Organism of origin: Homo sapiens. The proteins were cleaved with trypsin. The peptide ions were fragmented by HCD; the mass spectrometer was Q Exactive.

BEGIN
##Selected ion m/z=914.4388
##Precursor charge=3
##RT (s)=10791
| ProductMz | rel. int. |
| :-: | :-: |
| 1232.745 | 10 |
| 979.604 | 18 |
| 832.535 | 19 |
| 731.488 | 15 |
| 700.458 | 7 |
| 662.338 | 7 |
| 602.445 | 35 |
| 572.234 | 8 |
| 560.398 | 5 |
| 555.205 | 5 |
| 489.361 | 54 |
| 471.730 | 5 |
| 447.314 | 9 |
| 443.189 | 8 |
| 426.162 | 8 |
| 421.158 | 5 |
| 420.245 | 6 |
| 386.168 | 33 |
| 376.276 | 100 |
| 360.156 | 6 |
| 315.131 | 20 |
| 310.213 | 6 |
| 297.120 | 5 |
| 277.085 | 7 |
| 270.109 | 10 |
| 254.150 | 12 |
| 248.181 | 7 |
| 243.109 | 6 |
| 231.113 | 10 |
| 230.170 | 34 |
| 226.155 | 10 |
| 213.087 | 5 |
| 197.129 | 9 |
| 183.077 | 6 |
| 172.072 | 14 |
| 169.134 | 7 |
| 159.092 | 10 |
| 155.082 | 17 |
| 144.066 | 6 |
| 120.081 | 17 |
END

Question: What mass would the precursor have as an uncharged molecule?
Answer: The calculation (m/z − 1.00728) × 3 returns 2740.295 Da.

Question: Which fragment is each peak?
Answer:
- y1 +K(tmt), 376.276
- y2 +I, 489.361
- y3 +L, 602.445
- y4 +E, 731.488
- y5 +T, 832.535
- y6 +F, 979.604
- y9 +PGV, 1232.745
- b1 +(ac)-T, 144.066
- b3 +GN, 315.131
- b4 +A, 386.168
- b5 +G, 443.189
- b6 +E, 572.234
- b2-H2O, 183.077
- b3-H2O, 297.120
- b5-NH3, 426.162
- b6-NH3, 555.205
- internal-PG, 155.082
- internal-GN, 172.072
- internal-DP, 213.087
- internal-GNA, 243.109
- internal-PGV, 254.150
- internal-DPG, 270.109
- internal-M(ox)E, 277.085
- internal-C(cam)LM(ox), 421.158
- F immonium, 120.081
- W immonium, 159.092
- cleaved tag, 230.170

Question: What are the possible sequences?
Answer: (ac)-TGNAGEWC(cam)LM(ox)ESDPGVFTELIK(tmt), probability 0.99

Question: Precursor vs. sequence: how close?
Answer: With a calculated m/z of 914.4382, the error comes to +0.7 ppm.